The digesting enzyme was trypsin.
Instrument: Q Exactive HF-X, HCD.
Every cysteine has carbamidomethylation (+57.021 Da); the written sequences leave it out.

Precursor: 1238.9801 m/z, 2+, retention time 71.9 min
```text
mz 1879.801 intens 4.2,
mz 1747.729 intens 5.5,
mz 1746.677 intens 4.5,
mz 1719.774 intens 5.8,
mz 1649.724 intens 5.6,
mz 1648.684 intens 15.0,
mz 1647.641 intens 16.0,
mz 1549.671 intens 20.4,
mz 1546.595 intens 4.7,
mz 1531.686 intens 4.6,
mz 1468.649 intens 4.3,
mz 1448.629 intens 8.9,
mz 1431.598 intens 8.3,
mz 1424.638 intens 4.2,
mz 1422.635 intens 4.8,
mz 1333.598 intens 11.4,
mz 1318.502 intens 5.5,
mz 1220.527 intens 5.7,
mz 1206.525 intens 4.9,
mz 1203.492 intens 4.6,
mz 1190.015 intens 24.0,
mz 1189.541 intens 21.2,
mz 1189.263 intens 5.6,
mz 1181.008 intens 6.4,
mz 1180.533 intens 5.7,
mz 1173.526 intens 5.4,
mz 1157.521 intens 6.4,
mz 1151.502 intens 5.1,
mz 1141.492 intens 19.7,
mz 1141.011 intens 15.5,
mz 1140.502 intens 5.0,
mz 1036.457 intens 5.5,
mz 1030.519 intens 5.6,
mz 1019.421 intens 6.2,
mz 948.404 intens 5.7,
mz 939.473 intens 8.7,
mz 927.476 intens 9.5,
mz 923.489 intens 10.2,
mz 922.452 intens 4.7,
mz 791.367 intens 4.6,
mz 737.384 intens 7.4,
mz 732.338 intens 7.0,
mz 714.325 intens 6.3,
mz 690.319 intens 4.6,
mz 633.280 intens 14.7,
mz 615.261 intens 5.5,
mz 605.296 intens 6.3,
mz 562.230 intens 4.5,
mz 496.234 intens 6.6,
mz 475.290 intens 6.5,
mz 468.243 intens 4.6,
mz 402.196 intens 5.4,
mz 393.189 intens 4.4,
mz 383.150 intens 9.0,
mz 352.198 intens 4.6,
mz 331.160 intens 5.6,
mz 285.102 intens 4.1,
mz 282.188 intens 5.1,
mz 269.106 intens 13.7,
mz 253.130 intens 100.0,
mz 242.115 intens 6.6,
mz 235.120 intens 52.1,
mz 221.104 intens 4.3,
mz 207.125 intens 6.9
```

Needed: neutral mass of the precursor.
By the relation M = (m/z − 1.00728) × 2, M is 2475.946 Da.

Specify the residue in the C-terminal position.
Lysine (K)

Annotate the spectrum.
242.115 is b3-H2O, 331.160 is b4, 402.196 is b5, 475.290 is y4, 562.230 is b6, 615.261 is b7-H2O, 714.325 is b8-H2O, 732.338 is b8, 737.384 is y6, 948.404 is b10, 1019.421 is y8, 1036.457 is y9-H3PO4, 1151.502 is y10-H3PO4, 1318.502 is y11-H3PO4, 1546.595 is y13-H3PO4, 1647.641 is y14-H3PO4, 1746.677 is y15-H3PO4

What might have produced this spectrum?
TSAAACAVTDLS[Phospho]DDS[Phospho]DFDEKAK
Match confidence: 0.99